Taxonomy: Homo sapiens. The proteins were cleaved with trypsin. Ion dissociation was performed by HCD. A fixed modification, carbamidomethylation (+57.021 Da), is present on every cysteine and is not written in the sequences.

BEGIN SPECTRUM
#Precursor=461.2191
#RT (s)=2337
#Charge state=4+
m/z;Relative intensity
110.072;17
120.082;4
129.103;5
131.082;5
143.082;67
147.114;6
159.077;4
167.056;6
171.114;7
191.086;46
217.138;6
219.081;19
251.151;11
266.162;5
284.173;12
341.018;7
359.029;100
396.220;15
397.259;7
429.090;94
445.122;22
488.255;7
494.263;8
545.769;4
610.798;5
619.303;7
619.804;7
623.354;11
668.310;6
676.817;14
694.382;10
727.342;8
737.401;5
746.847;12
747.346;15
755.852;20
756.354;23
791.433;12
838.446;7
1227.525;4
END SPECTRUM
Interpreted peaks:
ion	m/z
y(1)	147.114
y(2)	284.173
y(3)	397.259
y(5)	623.354
y(6)	737.401
y(7)	838.446
y(8)++	488.255
y(9)++	545.769
y(10)++	619.303
y(11)++	676.817
y(12)++	727.342
y(13)++	755.852
b(2)	219.081
y(1)-H2O	129.103
y(2)-H2O	266.162
y(11)-NH3++	668.310
y(13)-H2O++	746.847
y(13)-NH3++	747.346
a(2)	191.086
H immonium	110.072
F immonium	120.082
y(10)++ iso1	619.804
y(13)++ iso1	756.354
Interpretation: SMLGTDFN(+0.98)HTNPELHK - 99%
Modifications: deamidation on N8
Molecular formula: C79H120N22O27S
Bond coverage: 13 of 15
Organism: Homo sapiens
Order not shown by the fragments: S1-M2, P12-E13